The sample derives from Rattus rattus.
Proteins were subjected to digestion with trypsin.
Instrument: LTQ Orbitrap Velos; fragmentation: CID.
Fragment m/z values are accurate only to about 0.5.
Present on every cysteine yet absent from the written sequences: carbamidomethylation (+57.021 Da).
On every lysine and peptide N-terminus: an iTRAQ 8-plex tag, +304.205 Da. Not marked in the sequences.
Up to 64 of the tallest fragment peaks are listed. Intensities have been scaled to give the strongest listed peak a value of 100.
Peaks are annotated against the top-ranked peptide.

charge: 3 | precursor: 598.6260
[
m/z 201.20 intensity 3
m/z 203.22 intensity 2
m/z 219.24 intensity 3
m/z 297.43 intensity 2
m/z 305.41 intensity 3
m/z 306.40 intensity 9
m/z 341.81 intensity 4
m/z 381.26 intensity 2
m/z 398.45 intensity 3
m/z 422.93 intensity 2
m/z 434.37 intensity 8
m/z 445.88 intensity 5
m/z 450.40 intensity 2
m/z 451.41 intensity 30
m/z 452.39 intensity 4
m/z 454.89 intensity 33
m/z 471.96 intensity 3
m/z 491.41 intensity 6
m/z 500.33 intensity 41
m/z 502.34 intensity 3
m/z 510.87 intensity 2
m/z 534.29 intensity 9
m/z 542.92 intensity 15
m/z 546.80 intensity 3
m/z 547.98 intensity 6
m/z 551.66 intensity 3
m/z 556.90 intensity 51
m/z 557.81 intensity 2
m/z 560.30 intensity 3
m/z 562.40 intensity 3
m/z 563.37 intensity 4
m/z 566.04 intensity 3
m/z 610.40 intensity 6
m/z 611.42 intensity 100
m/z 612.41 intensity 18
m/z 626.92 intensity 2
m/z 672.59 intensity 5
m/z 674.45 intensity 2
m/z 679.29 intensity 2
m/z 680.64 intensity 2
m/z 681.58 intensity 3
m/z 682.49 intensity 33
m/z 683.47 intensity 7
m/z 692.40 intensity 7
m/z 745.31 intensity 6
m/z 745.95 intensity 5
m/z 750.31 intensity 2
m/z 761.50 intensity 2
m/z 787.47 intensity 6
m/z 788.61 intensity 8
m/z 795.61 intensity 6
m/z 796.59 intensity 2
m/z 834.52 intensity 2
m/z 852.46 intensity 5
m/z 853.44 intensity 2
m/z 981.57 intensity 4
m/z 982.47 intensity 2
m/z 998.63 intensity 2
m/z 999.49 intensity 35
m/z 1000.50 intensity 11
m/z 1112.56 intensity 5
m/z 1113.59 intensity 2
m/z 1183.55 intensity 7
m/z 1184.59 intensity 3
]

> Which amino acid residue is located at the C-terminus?
It is lysine (K).

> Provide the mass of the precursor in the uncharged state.
The value is 1792.856 Da, the product of (m/z − 1.00728) and 3.

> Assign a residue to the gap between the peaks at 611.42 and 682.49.
The residue matching the gap of 71.07 is alanine (A), residue mass 71.04.

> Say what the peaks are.
y1 +K = 451.41, y2 +C = 611.42, y2^2 = 306.40, y3 +A = 682.49, y3^2 = 341.81, y4 +L = 795.61, y4^2 = 398.45, y5^2 +M[Oxidation] = 471.96, b2 +EE = 563.37, b3 +E = 692.40, b4 +C = 852.46, b5 +M[Oxidation] = 999.49, b5^2 = 500.33, b6 +L = 1112.56, b6^2 = 556.90, b7 +A = 1183.55, y6-H2O^2 = 542.92, b3-H2O = 674.45, b5-H2O = 981.57, b5-H2O^2 = 491.41, y1 iso1 = 452.39, y2 iso1 = 612.41, y3 iso1 = 683.47, y4 iso1 = 796.59, b4 iso1 = 853.44, b5-H2O iso1 = 982.47, b5 iso1 = 1000.50, b6 iso1 = 1113.59, b7 iso1 = 1184.59

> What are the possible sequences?
EEECM[Oxidation]LACK, 99%

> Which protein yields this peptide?
Kunitz-type protease inhibitor 1 (Spint1, F7ERY9, Rattus norvegicus), residues 287 to 295.

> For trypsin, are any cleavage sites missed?
Zero.

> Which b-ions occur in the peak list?
b2, b3, b4, b5, b6 and b7.

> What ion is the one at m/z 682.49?
The signal at m/z 682.49 is annotated y3: the last 3 residues (ACK), charge 1+.